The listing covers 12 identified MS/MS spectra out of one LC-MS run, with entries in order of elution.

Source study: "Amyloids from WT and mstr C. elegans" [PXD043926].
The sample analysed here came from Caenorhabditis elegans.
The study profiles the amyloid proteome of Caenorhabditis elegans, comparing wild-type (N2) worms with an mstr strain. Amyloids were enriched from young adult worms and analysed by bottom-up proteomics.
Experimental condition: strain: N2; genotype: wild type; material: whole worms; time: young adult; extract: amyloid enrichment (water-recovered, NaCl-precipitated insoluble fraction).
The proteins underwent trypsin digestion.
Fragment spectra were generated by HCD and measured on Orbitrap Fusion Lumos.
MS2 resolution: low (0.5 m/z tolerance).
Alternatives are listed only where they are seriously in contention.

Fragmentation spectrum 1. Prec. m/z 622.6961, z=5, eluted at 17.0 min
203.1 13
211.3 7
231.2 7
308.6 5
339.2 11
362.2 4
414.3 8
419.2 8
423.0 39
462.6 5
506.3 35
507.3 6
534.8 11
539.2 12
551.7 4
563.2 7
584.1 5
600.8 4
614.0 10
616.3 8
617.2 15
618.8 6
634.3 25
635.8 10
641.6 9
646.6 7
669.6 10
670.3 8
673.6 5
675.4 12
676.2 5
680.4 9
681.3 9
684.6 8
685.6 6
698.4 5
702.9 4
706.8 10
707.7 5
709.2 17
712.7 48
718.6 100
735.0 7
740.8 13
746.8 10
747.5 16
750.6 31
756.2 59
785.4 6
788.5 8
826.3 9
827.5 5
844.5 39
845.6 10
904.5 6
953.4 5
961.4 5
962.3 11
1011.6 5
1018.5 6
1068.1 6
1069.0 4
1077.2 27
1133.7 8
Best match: MVDSKHPEYDHEKPDQSEIPLQSGTNK, probability 0.99
Source protein: Protein unc-87 (unc-87, P37806)
What each peak is:
362.2	y3 +TNK
419.2	y4 +G
506.3	y5 +S
634.3	y6 +Q
747.5	y7 +L
844.5	y8 +P
423.0	y8^2+
709.2	y13^2+
231.2	b2 +MV
698.4	b6
735.0	b12^2+
1077.2	b18^2+
718.6	b18^3+
1133.7	b19^2+ +I
756.2	b19^3+
788.5	b20^3+ +P
616.3	y6-H2O
680.4	b6-H2O
681.3	b6-NH3
1068.1	b18-H2O^2+
203.1	a2
670.3	b11^2+ or a6
675.4	y18^3+ or b17^3+
826.3	b21^3+ or y8-H2O
507.3	y5 isotope
845.6	y8 isotope

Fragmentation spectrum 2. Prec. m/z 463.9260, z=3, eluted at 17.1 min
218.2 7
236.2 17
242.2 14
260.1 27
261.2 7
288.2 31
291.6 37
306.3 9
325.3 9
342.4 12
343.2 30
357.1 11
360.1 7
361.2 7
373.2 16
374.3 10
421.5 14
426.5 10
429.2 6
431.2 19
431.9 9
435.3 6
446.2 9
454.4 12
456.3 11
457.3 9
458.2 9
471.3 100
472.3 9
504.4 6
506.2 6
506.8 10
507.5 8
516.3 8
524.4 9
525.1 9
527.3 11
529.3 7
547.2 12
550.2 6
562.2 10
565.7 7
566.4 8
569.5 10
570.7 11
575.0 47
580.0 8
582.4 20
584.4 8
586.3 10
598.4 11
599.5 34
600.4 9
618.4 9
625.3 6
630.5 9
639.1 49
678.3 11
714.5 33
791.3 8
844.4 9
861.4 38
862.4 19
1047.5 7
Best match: IKTWFDQPARK, probability 0.99
Source protein: Large ribosomal subunit protein eL13 (rpl-13, P91128)
What each peak is:
374.3	y3 +ARK
471.3	y4 +P
236.2	y4^2+
599.5	y5 +Q
714.5	y6 +D
861.4	y7 +F
431.2	y7^2+
288.2	y7^3+
1047.5	y8 +W
524.4	y8^2+
575.0	y9^2+ +T
639.1	y10^2+ +K
426.5	y10^3+
242.2	b2 +IK
343.2	b3 +T
529.3	b4 +W
791.3	b6 +FD
325.3	b3-H2O
458.2	parent-H2O^3+
472.3	y4 isotope
600.4	y5 isotope
862.4	y7 isotope

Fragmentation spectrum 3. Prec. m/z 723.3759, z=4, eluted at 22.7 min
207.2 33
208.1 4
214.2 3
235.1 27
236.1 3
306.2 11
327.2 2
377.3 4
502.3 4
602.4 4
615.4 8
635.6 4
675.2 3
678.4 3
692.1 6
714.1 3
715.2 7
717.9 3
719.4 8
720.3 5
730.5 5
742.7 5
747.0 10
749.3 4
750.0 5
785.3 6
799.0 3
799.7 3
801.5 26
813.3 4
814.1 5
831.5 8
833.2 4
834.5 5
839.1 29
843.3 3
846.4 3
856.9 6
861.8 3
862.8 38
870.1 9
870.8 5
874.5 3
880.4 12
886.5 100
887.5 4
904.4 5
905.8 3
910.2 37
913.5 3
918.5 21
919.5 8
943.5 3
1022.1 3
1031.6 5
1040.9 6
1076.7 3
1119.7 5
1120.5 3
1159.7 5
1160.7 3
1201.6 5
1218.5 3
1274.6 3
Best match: YAAALYSAGHKQNKLDQISTDLNNVR, probability 0.99
Source protein: Oligomycin sensitivity conferral protein (atp-3, Q7JNG1)
What each peak is:
502.3	y4
615.4	y5 +L
730.5	y6 +D
831.5	y7 +T
918.5	y8 +S
1031.6	y9 +I
1159.7	y10 +Q
1274.6	y11 +D
943.5	y16^2+
1119.7	y20^2+
747.0	y20^3+
801.5	y21^3+ +Y
839.1	y22^3+ +L
862.8	y23^3+ +A
886.5	y24^3+ +A
910.2	y25^3+ +A
235.1	b2 +YA
306.2	b3 +A
377.3	b4 +A
880.4	y24-H2O^3+
207.2	a2
919.5	y8 isotope
1160.7	y10 isotope

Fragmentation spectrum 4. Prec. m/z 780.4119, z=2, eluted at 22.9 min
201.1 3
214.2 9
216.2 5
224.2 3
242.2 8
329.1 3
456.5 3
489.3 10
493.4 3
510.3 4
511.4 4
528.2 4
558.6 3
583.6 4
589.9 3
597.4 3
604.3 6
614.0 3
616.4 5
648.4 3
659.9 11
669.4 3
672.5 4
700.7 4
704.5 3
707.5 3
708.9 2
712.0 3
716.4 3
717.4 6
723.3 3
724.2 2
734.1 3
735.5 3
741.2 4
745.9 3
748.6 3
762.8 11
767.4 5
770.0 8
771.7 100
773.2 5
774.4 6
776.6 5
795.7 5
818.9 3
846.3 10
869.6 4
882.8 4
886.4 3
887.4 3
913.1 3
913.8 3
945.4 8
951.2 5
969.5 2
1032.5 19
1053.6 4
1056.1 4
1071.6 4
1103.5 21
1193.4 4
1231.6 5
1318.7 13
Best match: QLSKASVELDQWR, probability 0.99
Source protein: Myosin-2 (myo-2, P12845)
What each peak is:
489.3	y3 +QWR
604.3	y4 +D
717.4	y5 +L
846.3	y6 +E
945.4	y7 +V
1032.5	y8 +S
1103.5	y9 +A
1231.6	y10 +K
616.4	y10^2+
1318.7	y11 +S
659.9	y11^2+
716.4	y12^2+ +L
242.2	b2 +QL
329.1	b3 +S
1071.6	b10
224.2	b2-H2O
510.3	b5-H2O
511.4	b5-NH3
597.4	b6-H2O
1053.6	b10-H2O
214.2	a2
771.7	parent-H2O^2+

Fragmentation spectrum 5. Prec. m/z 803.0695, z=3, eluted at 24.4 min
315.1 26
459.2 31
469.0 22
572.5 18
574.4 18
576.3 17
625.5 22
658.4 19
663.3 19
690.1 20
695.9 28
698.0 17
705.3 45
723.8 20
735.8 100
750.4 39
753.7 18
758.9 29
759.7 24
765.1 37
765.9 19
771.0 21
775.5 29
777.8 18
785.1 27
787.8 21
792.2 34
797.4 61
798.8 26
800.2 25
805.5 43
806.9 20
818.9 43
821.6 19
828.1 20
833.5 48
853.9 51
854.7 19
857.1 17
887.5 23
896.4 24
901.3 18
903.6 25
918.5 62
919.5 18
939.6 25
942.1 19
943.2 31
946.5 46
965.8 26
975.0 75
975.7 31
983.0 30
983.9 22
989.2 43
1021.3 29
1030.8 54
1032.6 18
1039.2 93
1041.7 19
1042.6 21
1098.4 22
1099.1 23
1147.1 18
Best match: MAKQLEAQLTDMTLKSDEQAR, probability 0.90
Source protein: MYOsin heavy chain structural genes (myo-5, Q21000)
What each peak is:
705.3	y6
833.5	y7 +K
946.5	y8 +L
698.0	y12^2+
853.9	y15^2+ +AQL
918.5	y16^2+ +E
975.0	y17^2+ +L
1039.2	y18^2+ +Q
735.8	y19^3+ +K
459.2	b4
572.5	b5 +L
787.8	b14^2+
797.4	parent-H2O^3+

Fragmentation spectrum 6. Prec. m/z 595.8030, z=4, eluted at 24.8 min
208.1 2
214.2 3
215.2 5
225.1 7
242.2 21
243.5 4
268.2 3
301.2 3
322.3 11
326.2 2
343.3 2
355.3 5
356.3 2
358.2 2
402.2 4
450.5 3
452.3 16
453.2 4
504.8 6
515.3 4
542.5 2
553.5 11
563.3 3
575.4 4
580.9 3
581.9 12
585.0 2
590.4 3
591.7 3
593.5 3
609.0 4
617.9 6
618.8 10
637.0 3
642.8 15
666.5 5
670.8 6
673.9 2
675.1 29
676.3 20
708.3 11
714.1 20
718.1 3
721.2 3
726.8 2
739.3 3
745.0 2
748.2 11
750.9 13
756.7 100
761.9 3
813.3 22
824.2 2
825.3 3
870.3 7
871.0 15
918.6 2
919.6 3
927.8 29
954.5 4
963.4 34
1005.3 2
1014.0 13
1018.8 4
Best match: LQLTANDIYNESDKRAPEFR, probability 0.99
Source protein: Kettin homolog (ketn-1, V6CLP5)
What each peak is:
322.3	y2 +FR
452.3	y7^2+
553.5	y9^2+ +SD
617.9	y10^2+ +E
675.1	y11^2+ +N
813.3	y13^2+ +IY
927.8	y15^2+ +ND
618.8	y15^3+
963.4	y16^2+ +A
1014.0	y17^2+ +T
714.1	y18^3+ +L
242.2	b2 +LQ
355.3	b3 +L
225.1	b2-NH3
214.2	a2
756.7	y12^2+ or y19^3+

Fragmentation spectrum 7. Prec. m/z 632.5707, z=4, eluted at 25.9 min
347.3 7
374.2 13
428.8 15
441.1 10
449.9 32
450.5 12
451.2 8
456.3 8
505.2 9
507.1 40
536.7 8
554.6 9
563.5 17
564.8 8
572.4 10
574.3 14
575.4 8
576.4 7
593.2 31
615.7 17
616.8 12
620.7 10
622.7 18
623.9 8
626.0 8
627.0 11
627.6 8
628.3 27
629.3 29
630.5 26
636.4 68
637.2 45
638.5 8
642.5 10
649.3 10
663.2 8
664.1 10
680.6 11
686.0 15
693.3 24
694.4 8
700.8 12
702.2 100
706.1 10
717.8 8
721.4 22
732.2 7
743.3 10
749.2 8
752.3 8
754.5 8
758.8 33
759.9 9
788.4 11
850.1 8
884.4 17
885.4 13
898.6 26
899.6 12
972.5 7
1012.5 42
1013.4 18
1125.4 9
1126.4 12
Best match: C[+57.0215]YHIFYQIMSGNDPSLRGKLK, probability 0.99
Source protein: Myosin-3 (myo-3, P12844)
What each peak is:
898.6	y8
449.9	y8^2+
564.8	y10^2+ +ND
593.2	y11^2+ +G
636.4	y12^2+ +S
702.2	y13^2+ +M
758.8	y14^2+ +I
574.3	b4
721.4	b5 +F
884.4	b6 +Y
1012.5	b7 +Q
507.1	b7^2+
563.5	b8^2+ +I
700.8	b11^2+ +MSG
627.6	y12-H2O^2+
899.6	y8 isotope
1013.4	b7 isotope

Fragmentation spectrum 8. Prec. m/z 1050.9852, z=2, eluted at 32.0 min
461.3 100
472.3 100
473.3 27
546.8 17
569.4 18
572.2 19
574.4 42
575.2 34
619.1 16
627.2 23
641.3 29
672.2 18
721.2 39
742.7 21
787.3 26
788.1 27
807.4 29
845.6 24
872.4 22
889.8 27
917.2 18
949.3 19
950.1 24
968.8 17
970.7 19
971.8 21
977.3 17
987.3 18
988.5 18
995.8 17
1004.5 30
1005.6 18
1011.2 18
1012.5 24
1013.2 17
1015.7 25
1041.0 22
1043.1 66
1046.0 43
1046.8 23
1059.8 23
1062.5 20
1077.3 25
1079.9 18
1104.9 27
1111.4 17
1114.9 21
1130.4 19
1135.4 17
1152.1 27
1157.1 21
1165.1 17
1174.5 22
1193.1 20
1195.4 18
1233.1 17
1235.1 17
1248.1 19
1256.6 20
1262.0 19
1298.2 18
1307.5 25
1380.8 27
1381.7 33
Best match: C[+57.0215]YHIFYQIMSGNDPSLR, probability 0.98
Source protein: Myosin-3 (myo-3, P12844)
What each peak is:
472.3	y4
845.6	y8
1380.8	y12
461.3	b3 +C[+57.0215]YH
574.4	b4 +I
721.2	b5 +F
1012.5	b7 +YQ
1256.6	b9 +IM
569.4	y5-H2O
473.3	y4 isotope

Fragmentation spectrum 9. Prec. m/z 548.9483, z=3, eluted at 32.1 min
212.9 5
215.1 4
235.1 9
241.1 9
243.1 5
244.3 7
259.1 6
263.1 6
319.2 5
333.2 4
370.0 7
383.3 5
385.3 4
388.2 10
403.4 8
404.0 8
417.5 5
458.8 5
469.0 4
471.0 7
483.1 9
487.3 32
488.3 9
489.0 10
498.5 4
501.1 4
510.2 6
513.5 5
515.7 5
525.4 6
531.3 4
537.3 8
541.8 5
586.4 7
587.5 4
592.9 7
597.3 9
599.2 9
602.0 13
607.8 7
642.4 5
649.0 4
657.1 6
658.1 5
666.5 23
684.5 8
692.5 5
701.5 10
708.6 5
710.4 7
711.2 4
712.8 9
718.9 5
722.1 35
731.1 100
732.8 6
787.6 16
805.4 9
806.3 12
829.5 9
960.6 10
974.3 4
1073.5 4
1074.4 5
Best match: ALEEEIMKDVPGWK, probability 0.99
Source protein: NADH dehydrogenase [ubiquinone] 1 alpha subcomplex subunit 13 (ndua-13, O44955)
What each peak is:
333.2	y2 +WK
487.3	y4 +PG
586.4	y5 +V
701.5	y6 +D
829.5	y7 +K
960.6	y8 +M
1073.5	y9 +I
537.3	y9^2+
602.0	y10^2+ +E
666.5	y11^2+ +E
731.1	y12^2+ +E
787.6	y13^2+ +L
657.1	b12^2+
684.5	y6-NH3
722.1	y12-H2O^2+
488.3	y4 isotope

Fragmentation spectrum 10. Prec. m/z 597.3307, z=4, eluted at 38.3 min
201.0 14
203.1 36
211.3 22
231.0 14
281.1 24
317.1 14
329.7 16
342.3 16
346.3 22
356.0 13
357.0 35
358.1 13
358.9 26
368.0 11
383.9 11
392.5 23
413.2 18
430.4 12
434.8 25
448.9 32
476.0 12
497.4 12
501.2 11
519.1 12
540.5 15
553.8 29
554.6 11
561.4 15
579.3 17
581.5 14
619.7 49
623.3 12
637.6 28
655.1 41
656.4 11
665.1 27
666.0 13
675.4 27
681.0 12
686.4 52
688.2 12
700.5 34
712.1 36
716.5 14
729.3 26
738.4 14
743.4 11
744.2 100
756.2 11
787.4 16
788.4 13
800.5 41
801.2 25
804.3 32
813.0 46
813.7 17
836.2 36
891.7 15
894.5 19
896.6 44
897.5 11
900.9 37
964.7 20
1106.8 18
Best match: VMDLQEALSAAQNKVISLEKAK, probability 0.90
Source protein: Myosin-1 (myo-1, P02567)
What each peak is:
346.3	y3 +KAK
675.4	y6 +SLE
665.1	y12^2+
700.5	y13^2+ +A
744.2	y14^2+ +S
836.2	y16^2+ +AL
900.9	y17^2+ +E
964.7	y18^2+ +Q
231.0	b2 +VM
716.5	b6
787.4	b7 +A
686.4	b13^2+
201.0	y2-NH3
203.1	a2

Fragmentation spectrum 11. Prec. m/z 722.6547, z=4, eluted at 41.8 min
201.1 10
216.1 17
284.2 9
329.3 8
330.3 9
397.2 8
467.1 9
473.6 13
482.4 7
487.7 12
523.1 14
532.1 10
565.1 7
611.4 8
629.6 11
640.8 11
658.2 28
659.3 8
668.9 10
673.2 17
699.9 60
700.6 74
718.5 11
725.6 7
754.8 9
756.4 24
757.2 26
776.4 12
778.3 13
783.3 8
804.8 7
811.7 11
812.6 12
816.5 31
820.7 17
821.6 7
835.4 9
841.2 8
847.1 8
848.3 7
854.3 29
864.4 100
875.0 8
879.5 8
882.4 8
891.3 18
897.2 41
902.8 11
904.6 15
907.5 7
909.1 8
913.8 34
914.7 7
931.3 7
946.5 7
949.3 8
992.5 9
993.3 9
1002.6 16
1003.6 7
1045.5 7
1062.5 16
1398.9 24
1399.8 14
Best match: VKGVSGTFQSAVSQLPADLPKIDFAALK, probability 0.90
Source protein: ATP synthase subunit d, mitochondrial (atp-5, Q17763)
What each peak is:
1002.6	y9
1398.9	y13
699.9	y13^2+
756.4	y14^2+ +L
864.4	y16^2+ +SQ
913.8	y17^2+ +V
949.3	y18^2+ +A
776.4	b8
904.6	b9 +Q
1062.5	b11 +SA
532.1	b11^2+
811.7	y15-H2O^2+
611.4	b7-H2O
1045.5	b11-NH3
820.7	y15^2+ or b17-H2O^2+
992.5	y19^2+ or b20^2+
718.5	parent-H2O^4+
1003.6	y9 isotope
1399.8	y13 isotope

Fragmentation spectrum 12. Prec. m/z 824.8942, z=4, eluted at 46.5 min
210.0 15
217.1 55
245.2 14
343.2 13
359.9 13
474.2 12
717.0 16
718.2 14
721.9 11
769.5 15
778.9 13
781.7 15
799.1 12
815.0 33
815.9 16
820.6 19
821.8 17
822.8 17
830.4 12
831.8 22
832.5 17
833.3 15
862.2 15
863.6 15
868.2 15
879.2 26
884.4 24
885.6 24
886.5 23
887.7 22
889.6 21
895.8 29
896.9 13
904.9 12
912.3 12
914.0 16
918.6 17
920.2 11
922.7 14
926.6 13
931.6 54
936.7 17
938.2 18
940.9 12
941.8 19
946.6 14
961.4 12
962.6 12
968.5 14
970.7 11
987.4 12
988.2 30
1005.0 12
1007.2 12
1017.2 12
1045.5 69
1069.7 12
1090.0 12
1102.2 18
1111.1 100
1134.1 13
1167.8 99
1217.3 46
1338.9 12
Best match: MINDFGWVIMDIAQTEPRDSGEWKC[+57.0215]VAK, probability 0.99
Source protein: Kettin homolog (ketn-1, V6CLP5)
What each peak is:
717.0	y12^2+
781.7	y13^2+ +E
831.8	y14^2+ +T
895.8	y15^2+ +Q
931.6	y16^2+ +A
988.2	y17^2+ +I
1045.5	y18^2+ +D
1111.1	y19^2+ +M
1167.8	y20^2+ +I
778.9	y20^3+
1217.3	y21^2+ +V
1338.9	y23^2+ +GW
245.2	b2 +MI
474.2	b4 +ND
217.1	a2
820.6	parent-H2O^4+